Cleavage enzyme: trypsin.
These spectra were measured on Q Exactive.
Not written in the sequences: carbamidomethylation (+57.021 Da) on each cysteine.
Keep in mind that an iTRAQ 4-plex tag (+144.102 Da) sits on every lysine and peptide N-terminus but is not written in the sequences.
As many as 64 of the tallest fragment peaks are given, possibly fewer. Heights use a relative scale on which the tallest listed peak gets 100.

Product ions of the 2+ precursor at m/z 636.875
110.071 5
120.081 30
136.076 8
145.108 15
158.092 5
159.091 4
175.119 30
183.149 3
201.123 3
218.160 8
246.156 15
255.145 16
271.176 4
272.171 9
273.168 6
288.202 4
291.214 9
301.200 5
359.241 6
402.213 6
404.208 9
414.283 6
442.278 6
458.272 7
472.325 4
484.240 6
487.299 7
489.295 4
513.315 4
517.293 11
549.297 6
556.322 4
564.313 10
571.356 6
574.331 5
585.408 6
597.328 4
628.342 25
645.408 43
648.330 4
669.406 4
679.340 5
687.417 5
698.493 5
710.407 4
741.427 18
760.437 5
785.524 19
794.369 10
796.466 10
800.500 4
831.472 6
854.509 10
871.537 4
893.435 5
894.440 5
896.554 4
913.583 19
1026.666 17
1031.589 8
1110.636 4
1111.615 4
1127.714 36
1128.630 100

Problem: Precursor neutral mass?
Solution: Multiplying (m/z − 1.00728) by 2 gives a neutral mass of 1271.735 Da.

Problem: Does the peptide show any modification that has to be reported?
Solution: No, none to report.

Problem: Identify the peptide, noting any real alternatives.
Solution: {"PSLADLLFPR": 0.99}

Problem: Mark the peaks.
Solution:
175.119 y(1) +R
272.171 y(2) +P
645.408 y(5) +LLF
760.437 y(6) +D
831.472 y(7) +A
1031.589 y(9) +SL
442.278 b(3) +PSL
513.315 b(4) +A
628.342 b(5) +D
741.427 b(6) +L
854.509 b(7) +L
158.092 y(1)-NH3
255.145 y(2)-NH3
402.213 y(3)-NH3
301.200 a(2)
414.283 a(3)
120.081 imm. F
145.108 whole tag

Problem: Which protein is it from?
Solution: Eppin (Eppin, Q9DA01), residues 22 to 31.

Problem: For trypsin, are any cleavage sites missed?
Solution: No missed sites.

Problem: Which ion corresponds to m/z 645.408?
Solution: You are looking at y(5) at m/z 645.408, which corresponds to the last 5 residues (LLFPR), charge 1+.

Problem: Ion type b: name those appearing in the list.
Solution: b3, b4, b5, b6 and b7.